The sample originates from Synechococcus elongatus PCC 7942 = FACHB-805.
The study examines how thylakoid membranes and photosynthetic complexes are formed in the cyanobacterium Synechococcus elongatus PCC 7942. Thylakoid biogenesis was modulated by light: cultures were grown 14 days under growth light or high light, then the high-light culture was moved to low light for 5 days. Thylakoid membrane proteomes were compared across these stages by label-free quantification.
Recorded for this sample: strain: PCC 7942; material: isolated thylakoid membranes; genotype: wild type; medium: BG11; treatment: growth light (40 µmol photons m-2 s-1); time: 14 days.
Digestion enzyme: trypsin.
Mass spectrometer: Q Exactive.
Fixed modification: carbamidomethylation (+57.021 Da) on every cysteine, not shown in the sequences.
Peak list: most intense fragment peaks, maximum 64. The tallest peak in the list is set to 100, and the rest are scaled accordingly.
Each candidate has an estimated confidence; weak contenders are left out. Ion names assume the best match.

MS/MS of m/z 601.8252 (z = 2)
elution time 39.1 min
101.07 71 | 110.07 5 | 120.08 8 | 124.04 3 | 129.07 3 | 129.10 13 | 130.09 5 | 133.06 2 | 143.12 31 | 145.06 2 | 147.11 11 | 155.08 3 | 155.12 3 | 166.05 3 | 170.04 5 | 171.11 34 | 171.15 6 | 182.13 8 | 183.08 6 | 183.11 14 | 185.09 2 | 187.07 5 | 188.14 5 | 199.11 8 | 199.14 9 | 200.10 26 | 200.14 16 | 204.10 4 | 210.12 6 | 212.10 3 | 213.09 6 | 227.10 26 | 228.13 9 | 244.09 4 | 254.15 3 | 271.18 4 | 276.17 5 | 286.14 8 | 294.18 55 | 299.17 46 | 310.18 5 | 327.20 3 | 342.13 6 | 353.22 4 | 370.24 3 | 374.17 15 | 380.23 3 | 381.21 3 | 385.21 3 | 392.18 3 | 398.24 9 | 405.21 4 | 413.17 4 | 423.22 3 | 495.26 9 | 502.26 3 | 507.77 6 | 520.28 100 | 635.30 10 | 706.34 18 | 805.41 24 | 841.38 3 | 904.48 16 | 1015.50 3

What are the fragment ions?
| m/z | ion |
|---|---|
| 520.28 | y4 |
| 101.07 | imm Q |
| 294.18 | y2 |
| 299.17 | b3 |
| 171.11 | b2 |
| 143.12 | a2 |
| 200.10 | int AQ |
| 227.10 | int PE |
| 805.41 | y7 |
| 706.34 | y6 |
| 200.14 | int QV-CO |
| 904.48 | y8 |
| 374.17 | int PEF |
| 129.10 | y1-H2O |
| 147.11 | y1 |
| 635.30 | y5 |
| 228.13 | int QV |
| 199.14 | int VV |
| 398.24 | b4 |
| 120.08 | imm F |
| 286.14 | int VAD |
| 199.11 | int PE-CO |
| 342.13 | int DPE |
| 171.15 | int VV-CO |
| 507.77 | y9-H2O^2 |
| 213.09 | int DP |
| 187.07 | int AD |
| 130.09 | y1-NH3 |
| 276.17 | y2-H2O |
| 405.21 | y3-H2O |
| 413.17 | int ADPE |
| 271.18 | a3 |
| 423.22 | y3 |
| 327.20 | int QVV |
| 385.21 | int VVAD |
| 502.26 | y4-H2O |
| 370.24 | a4 |
| 1015.50 | y9-NH3 |
| 381.21 | b4-NH3 |
| 380.23 | b4-H2O |
| 185.09 | int DP-CO |

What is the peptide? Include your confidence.
#1 VAQVVADPEFK	99%

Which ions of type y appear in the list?
y1, y2, y3, y4, y5, y6, y7 and y8.

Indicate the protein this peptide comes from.
Protochlorophyllide reductase (SEA0022, Q935X4), residues 265 to 275; the same sequence is also encoded elsewhere (other genes: 1).

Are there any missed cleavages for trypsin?
Count: 0.